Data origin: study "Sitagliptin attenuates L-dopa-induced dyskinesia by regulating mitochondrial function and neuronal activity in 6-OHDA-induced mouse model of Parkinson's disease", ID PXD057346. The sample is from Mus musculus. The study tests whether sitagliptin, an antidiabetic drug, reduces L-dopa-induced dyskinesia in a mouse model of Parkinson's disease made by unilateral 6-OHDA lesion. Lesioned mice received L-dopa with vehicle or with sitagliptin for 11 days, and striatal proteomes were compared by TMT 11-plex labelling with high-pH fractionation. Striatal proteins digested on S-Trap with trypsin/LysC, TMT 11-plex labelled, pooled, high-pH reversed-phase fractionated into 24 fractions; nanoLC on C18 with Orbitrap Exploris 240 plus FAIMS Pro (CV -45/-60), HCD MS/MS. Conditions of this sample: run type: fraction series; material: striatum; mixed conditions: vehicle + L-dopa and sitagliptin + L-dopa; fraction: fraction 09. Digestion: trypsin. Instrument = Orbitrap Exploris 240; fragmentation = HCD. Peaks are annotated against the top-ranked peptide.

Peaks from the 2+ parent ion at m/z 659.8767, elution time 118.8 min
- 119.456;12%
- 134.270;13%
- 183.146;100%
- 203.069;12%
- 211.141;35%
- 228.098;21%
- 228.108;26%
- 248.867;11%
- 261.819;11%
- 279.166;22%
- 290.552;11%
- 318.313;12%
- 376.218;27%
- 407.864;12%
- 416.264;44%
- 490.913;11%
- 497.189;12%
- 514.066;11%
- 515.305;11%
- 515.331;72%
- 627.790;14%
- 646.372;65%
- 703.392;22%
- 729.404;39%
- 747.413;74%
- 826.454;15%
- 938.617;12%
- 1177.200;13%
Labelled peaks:
* 279.166 = y2 +LF
* 376.218 = y3 +P
* 416.264 = b2 +[TMT6plex]-SV
* 515.331 = b3 +V
* 646.372 = b4 +M
* 747.413 = b5 +T
* 729.404 = b5-H2O
* 826.454 = b6-H2O
* 183.146 = int. PL-CO
* 211.141 = int. PL
Plausible peptides:
1. [TMT6plex]-SVVMTPVPLF | 99%
Mass error: -13.7 ppm; Intensity explained: 66%; Measured neutral mass: 1317.739 Da; Order taken from the database: S1-V2, P6-V7, L9-F10